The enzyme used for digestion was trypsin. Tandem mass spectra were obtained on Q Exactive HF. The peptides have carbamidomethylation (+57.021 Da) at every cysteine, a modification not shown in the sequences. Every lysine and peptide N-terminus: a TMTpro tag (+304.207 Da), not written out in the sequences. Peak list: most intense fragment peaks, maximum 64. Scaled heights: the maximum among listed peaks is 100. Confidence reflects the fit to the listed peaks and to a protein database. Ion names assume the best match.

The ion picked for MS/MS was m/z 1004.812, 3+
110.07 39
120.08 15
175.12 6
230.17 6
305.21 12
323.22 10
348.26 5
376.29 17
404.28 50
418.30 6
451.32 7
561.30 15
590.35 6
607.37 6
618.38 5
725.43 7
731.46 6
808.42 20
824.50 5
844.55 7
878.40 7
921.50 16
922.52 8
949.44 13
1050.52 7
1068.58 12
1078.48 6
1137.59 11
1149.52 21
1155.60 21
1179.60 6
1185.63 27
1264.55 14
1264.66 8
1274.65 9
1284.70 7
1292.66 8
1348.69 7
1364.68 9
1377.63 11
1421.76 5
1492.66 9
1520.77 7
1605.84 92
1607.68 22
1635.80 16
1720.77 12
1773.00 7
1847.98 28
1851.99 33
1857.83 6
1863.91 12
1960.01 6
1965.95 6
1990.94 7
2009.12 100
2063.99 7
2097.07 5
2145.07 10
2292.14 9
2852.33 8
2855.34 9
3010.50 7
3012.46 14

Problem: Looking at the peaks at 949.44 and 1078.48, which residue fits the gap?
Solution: The interval measures 129.04 and matches glutamate (E), residue mass 129.04.

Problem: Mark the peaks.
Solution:
immonium H 110.07
immonium F 120.08
y1 175.12
whole tag 305.21
a1 348.26
y5 561.30
b3 590.35
b4 808.42
y8 878.40
b5 921.50
y9 949.44
b6 1068.58
y10 1078.48
b7-H2O 1137.59
y11 1149.52
b7 1155.60
y12 1264.55
a8 1264.66
b8-H2O 1274.65
b8 1292.66
y13 1377.63
y14 1492.66
b10 1520.77
y15 1607.68
b11 1635.80
y16 1720.77
y17 1857.83
b13 1863.91
b15 2063.99

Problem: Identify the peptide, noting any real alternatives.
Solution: AVDW[Dioxidation]IFSHIDDLDAEAAMDISEGR, 85%

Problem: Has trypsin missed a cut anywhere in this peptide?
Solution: Count: 0.

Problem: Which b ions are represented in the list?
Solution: b3, b4, b5, b6, b7, b8, b10, b11, b13 and b15.

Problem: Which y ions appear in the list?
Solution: y1, y5, y8, y9, y10, y11, y12, y13, y14, y15, y16 and y17.

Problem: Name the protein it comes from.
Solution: Ubiquitin carboxyl-terminal hydrolase (Usp5, A6ILL7), residues 755 to 778.